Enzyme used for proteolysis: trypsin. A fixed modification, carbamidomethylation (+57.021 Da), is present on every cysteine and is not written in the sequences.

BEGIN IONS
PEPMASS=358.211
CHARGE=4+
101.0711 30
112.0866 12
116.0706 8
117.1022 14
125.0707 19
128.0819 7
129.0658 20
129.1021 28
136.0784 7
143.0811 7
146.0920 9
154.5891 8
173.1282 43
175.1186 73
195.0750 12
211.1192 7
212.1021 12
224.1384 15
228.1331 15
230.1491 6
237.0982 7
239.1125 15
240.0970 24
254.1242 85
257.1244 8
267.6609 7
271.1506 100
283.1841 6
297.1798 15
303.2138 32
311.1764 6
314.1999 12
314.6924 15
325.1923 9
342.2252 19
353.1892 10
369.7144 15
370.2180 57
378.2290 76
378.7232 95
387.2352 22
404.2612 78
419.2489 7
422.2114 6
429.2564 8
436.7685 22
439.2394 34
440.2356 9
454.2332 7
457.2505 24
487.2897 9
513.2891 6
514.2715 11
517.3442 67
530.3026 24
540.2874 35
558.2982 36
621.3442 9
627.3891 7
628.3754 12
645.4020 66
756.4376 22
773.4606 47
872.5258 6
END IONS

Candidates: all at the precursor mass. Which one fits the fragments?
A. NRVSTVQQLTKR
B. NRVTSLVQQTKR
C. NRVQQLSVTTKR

Option: A; peptide: NRVSTVQQLTKR. The b and y ions that match come to 16 for A, 11 for B and 8 for C.

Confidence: 99%
Fragment annotation: 101.0711 imm. Q, 112.0866 imm. R-17, 136.0784 b2(2+), 175.1186 y1, 228.1331 internal-VQ, 230.1491 internal-TK, 254.1242 b2-17, 257.1244 internal-QQ, 271.1506 b2, 303.2138 y2, 314.1999 y5-18(2+), 314.6924 y5-17(2+), 325.1923 y8(3+), 342.2252 a3, 353.1892 b3-17, 370.2180 b3, 378.2290 y6-18(2+), 378.7232 y6-17(2+), 387.2352 y6(2+), 404.2612 y3, 429.2564 a4, 436.7685 y7(2+), 439.2394 b4-18, 457.2505 b4, 487.2897 y8(2+), 517.3442 y4, 530.3026 a5, 540.2874 b5-18, 558.2982 b5, 627.3891 y5-18, 628.3754 y5-17, 645.4020 y5, 756.4376 y6-17, 773.4606 y6, 872.5258 y7